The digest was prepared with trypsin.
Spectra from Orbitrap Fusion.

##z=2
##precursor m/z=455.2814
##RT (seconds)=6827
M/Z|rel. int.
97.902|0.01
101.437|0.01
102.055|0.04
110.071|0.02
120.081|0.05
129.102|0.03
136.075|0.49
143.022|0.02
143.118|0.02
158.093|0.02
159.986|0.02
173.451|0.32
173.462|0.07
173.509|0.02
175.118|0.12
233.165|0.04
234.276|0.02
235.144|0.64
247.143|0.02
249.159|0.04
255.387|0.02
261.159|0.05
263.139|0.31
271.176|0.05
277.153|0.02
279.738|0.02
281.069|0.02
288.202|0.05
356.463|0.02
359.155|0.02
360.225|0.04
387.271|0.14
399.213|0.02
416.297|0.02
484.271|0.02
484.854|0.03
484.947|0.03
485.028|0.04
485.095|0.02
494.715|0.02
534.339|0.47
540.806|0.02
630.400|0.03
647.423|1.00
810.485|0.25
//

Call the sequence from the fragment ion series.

The uncharged mass of the precursor at m/z 455.2814 (2+) is 908.548 Da.

From a start of water plus a proton (19.018), the y ions read from the C-terminal end:
y1 175.118: +156.100 = R
y2 288.202: +113.084 = L/I
y3 387.271: +99.069 = V
y4 534.339: +147.068 = F
y5 647.423: +113.084 = L/I
y6 810.485: +163.062 = Y
What is left from the last y ion to MH+: 99.07 = V

The peptide assignment is VYLFVLR, for which the calculated mass is 908.548 Da. Caveat: nothing in these steps tells L from I.

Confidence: 0.99
Peaks accounted for: [(120.081, "immonium F"), (136.075, "immonium Y"), (158.093, "y_1-NH3"), (175.118, "y_1"), (233.165, "internal-LF-CO"), (235.144, "a_2"), (247.143, "internal-FV"), (249.159, "internal-YL-CO"), (261.159, "internal-LF"), (263.139, "b_2"), (271.176, "y_2-NH3"), (277.153, "internal-YL"), (288.202, "y_2"), (360.225, "internal-LFV"), (387.271, "y_3"), (534.339, "y_4"), (630.400, "y_5-NH3"), (647.423, "y_5"), (810.485, "y_6")]